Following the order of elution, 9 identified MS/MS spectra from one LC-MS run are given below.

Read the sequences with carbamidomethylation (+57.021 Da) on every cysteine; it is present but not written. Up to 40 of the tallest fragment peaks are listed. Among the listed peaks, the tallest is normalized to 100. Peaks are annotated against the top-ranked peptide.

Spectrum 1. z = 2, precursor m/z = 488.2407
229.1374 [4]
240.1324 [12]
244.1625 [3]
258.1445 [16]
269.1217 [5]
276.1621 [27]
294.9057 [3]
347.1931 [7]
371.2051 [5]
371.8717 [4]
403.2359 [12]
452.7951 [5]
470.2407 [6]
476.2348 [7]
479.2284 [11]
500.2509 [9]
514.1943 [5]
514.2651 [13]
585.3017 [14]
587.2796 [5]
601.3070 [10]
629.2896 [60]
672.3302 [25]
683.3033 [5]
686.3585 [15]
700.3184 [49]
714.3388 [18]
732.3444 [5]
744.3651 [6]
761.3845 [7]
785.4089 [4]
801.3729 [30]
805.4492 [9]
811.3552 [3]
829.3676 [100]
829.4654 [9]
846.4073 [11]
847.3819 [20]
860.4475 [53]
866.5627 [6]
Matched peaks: 258.14 is y2-H2O, 347.19 is y3, 371.21 is b3, 476.23 is y4, 479.23 is precursor-H2O^2+, 500.25 is b4, 514.27 is int(VREE), 629.29 is b5, 672.33 is a6, 683.30 is b6-NH3, 700.32 is b6, 761.38 is y6, 801.37 is a7, 811.36 is b7-H2O, 829.37 is b7, 860.45 is y7
Peptide call: DVREEAEK (0.99)
Modified residues: none
Precursor mass error: -0.0 ppm
Backbone bonds with an ion: 7 of 7
Precursor neutral mass: 974.467 Da

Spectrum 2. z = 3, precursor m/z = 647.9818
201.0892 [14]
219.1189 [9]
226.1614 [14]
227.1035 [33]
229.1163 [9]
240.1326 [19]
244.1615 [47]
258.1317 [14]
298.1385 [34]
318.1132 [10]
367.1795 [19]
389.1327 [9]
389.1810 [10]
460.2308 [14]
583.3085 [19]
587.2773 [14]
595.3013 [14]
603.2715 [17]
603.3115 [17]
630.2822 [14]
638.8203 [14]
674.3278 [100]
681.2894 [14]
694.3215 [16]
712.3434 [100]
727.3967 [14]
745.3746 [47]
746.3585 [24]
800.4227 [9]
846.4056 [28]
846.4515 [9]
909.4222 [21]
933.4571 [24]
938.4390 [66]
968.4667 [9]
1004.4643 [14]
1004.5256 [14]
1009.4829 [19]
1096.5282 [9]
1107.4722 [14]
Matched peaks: 227.10 is int(EP), 229.12 is y4-NH3^2+, 240.13 is b2-H2O, 244.16 is y2, 298.14 is int(PEA), 583.31 is b5, 674.33 is y6, 712.34 is b6, 745.37 is y7, 846.41 is y8, 933.46 is y9, 938.44 is b8, 1009.48 is b9, 1096.53 is b10
Peptide call: KEPVEEPEASTAAEETPK (0.90)
Modified residues: none
Precursor mass error: +1.1 ppm
Backbone bonds with an ion: 8 of 17
Protein's organism: Oncorhynchus mykiss
Precursor neutral mass: 1940.924 Da

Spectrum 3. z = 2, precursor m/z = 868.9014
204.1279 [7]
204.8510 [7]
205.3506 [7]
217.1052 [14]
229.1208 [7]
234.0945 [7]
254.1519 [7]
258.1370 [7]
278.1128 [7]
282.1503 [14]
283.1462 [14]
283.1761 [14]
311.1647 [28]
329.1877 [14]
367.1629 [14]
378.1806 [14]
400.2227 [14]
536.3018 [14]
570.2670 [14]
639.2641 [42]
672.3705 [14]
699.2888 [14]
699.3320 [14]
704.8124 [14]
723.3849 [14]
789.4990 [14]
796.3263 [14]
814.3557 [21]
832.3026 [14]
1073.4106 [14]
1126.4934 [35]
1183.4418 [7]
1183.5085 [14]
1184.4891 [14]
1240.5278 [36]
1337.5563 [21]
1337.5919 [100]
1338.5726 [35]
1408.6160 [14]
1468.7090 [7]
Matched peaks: 329.19 is b3, 400.22 is b4, 699.33 is y6, 704.81 is y14^2+, 796.33 is y7-H2O, 814.36 is y7, 1126.49 is y10, 1183.51 is y11, 1240.53 is y12, 1337.59 is y13, 1408.62 is y14
Peptide call: VTQAPGGPNTDYSNMGK (0.90)
Modified residues: none
Precursor mass error: +2.7 ppm
Backbone bonds with an ion: 7 of 16
Precursor neutral mass: 1735.788 Da

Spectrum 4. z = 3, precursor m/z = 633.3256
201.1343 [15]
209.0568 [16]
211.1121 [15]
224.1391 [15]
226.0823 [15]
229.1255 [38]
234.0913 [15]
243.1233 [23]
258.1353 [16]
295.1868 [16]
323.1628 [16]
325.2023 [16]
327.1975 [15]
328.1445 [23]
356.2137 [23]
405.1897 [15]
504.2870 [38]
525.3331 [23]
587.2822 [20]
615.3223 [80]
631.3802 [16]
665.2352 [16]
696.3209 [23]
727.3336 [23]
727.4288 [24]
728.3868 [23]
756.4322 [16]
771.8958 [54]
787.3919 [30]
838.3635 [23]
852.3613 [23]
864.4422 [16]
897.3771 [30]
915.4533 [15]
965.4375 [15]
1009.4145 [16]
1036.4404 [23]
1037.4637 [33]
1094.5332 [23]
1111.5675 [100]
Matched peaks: 728.39 is y12^2+, 771.90 is y13^2+, 787.39 is b7, 915.45 is y7, 1094.53 is b10-NH3, 1111.57 is b10
Peptide call: INQSESKPVQMMHQIK (0.90)
Modified residues: none
Precursor mass error: -0.0 ppm
Backbone bonds with an ion: 5 of 15
Precursor neutral mass: 1896.955 Da

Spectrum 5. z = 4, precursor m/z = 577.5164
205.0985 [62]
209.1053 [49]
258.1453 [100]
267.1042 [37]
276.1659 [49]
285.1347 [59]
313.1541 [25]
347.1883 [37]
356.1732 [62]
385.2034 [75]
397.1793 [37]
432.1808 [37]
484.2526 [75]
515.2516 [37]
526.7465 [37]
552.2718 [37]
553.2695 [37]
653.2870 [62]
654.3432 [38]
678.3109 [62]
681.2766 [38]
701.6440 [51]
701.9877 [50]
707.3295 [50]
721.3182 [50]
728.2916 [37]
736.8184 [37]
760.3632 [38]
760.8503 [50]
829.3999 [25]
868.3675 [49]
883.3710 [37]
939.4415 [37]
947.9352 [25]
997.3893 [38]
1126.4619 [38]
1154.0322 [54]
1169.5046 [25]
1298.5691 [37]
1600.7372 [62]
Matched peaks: 205.10 is b2, 258.15 is y2-H2O, 347.19 is y3, 356.17 is int(FAH), 385.20 is y6^2+, 484.25 is y4, 701.64 is y17^3+, 707.33 is b6, 728.29 is y12-NH3^2+, 736.82 is y12^2+, 947.94 is y15^2+, 1154.03 is precursor^2+, 1600.74 is y13
Peptide call: GFAHFFKENSDEEREHAEK (0.90)
Modified residues: none
Precursor mass error: +0.6 ppm
Backbone bonds with an ion: 7 of 18
Precursor neutral mass: 2306.036 Da

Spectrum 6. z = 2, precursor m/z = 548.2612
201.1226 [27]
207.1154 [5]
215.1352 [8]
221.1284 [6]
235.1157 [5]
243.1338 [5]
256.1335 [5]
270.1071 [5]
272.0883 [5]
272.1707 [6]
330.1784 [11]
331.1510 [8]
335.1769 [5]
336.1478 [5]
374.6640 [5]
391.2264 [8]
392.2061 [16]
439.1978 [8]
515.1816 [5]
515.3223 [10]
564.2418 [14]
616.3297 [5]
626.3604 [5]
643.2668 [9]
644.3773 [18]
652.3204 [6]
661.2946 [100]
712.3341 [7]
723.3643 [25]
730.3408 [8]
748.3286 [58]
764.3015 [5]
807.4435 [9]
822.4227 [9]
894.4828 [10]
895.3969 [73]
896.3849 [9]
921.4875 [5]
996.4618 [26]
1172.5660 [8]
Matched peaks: 201.12 is b2, 270.11 is int(PGD), 330.18 is b3-H2O, 331.15 is y7^2+, 335.18 is y3, 374.66 is y8^2+, 439.20 is y9-H2O^2+, 564.24 is y6, 661.29 is y7, 748.33 is y8, 895.40 is y9
Peptide call: VTFSPGDGGMK (0.99)
Modified residues: none
Precursor mass error: +1.1 ppm
Backbone bonds with an ion: 5 of 10
Precursor neutral mass: 1094.508 Da

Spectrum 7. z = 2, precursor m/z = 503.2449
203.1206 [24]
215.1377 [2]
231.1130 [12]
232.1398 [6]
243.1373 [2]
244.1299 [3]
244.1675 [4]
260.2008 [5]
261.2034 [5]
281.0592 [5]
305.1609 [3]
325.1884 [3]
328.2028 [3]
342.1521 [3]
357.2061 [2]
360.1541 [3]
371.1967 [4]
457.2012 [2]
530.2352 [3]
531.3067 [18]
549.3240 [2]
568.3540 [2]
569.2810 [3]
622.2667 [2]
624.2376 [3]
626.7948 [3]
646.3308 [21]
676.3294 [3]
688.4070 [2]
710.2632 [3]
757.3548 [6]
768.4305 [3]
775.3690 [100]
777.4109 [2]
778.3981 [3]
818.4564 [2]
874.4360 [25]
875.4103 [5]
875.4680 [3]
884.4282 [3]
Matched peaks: 203.12 is a2, 231.11 is b2, 232.14 is y2, 328.20 is y3-NH3, 342.15 is b3-H2O, 360.15 is b3, 531.31 is y4, 646.33 is y5, 757.35 is y6-H2O, 775.37 is y6, 874.44 is y7
Peptide call: MVEDWLGR (0.99)
Modified residues: none
Precursor mass error: +0.3 ppm
Backbone bonds with an ion: 5 of 7
Precursor neutral mass: 1004.475 Da

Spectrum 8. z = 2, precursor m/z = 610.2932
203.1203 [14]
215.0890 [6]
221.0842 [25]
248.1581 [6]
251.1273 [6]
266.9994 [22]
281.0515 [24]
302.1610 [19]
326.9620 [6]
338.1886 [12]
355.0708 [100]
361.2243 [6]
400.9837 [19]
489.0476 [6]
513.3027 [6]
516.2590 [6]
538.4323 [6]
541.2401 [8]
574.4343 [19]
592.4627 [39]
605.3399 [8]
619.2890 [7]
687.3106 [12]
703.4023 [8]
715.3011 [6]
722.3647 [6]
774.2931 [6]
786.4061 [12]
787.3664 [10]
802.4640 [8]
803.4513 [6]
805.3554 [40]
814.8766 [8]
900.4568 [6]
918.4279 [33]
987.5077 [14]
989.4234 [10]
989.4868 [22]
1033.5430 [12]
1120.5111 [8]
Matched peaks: 203.12 is a2, 619.29 is y4, 787.37 is b7, 805.36 is y6, 918.43 is y7, 989.49 is y8, 1120.51 is y9
Peptide call: VMALGEWEER (0.99)
Modified residues: none
Precursor mass error: +1.3 ppm
Backbone bonds with an ion: 6 of 9
Precursor neutral mass: 1218.572 Da

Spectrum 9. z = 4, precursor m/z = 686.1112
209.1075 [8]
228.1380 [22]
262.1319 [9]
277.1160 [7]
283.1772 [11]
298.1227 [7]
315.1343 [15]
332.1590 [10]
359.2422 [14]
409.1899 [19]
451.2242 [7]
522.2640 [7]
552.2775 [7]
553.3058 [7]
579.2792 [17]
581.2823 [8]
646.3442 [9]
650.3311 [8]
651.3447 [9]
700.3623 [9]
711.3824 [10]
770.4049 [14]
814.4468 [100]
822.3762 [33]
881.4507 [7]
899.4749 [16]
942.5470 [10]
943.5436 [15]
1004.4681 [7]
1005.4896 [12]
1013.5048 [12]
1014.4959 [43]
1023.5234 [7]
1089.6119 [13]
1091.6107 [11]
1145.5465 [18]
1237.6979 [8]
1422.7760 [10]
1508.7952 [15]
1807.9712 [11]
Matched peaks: 209.11 is b2, 262.13 is b3-H2O, 359.24 is y3, 409.19 is b4, 522.26 is b5, 552.28 is b12-H2O^2+, 579.28 is b6, 646.34 is y6, 650.33 is b7, 700.36 is y7-NH3, 814.45 is y8, 822.38 is b9, 942.55 is y9, 1004.47 is b11-H2O, 1089.61 is y10
Peptide call: HAAEIGADGISVISPSFFKPATADALR (0.90)
Modified residues: none
Precursor mass error: -1.0 ppm
Backbone bonds with an ion: 11 of 26
Precursor neutral mass: 2740.416 Da

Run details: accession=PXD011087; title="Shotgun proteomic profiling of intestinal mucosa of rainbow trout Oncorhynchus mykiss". Taxon: Oncorhynchus mykiss. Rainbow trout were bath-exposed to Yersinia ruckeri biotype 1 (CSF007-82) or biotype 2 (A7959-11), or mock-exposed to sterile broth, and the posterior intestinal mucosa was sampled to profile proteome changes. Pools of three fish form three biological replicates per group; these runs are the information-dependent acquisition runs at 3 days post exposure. The sample: material: posterior intestinal mucosa; treatment: Yersinia ruckeri biotype 2 (A7959-11) bath exposure; time: 3 days post exposure; extract: FASP tryptic digest. The protein sample was treated with trypsin for digestion. Acquired on TripleTOF 5600.